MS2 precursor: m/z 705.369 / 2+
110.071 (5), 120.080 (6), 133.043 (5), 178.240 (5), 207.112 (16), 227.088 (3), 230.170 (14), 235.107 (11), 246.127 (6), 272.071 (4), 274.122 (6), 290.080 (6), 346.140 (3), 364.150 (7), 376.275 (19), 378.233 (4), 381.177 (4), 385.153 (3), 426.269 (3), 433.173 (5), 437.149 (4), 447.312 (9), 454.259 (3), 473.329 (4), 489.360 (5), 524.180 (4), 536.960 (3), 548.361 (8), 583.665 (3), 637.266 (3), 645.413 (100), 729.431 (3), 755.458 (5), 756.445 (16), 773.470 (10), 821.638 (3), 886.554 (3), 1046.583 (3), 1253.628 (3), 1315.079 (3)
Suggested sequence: SFEC[Carbamidomethyl]LQPTAK[TMT6plex] [0.99]
Mods: carbamidomethylation on C4 and a TMT 6/10/11-plex tag on K10
Bonds covered: 8 of 9
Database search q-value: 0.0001
Measured neutral mass: 1408.723 Da
Residues the ladder does not order: S1-F2
Interpreted peaks: [(376.28, "y1"), (447.31, "y2"), (548.36, "y3"), (645.41, "y4"), (773.47, "y5"), (886.55, "y6"), (1046.58, "y7"), (235.11, "b2"), (364.15, "b3"), (524.18, "b4"), (637.27, "b5"), (755.46, "y5-H2O"), (756.45, "y5-NH3"), (378.23, "y5-H2O++"), (346.14, "b3-H2O"), (207.11, "a2"), (246.13, "internal C[Carbamidomethyl]L-CO"), (272.07, "internal EC[Carbamidomethyl]-H2O"), (274.12, "internal C[Carbamidomethyl]L"), (290.08, "internal EC[Carbamidomethyl]"), (437.15, "internal FEC[Carbamidomethyl]"), (120.08, "Imm-F"), (133.04, "Imm-C(cam)"), (230.17, "whole tag")]

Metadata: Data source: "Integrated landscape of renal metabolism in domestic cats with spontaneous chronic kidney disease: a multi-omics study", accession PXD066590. The sample was obtained from Felis catus. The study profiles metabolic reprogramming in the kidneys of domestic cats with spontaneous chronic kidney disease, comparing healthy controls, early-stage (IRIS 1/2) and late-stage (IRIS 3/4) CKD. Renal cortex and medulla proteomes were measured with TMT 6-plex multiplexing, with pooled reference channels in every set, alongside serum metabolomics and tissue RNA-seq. The sample: material: kidney medulla. Protease: trypsin. Data acquired on Orbitrap Fusion Lumos.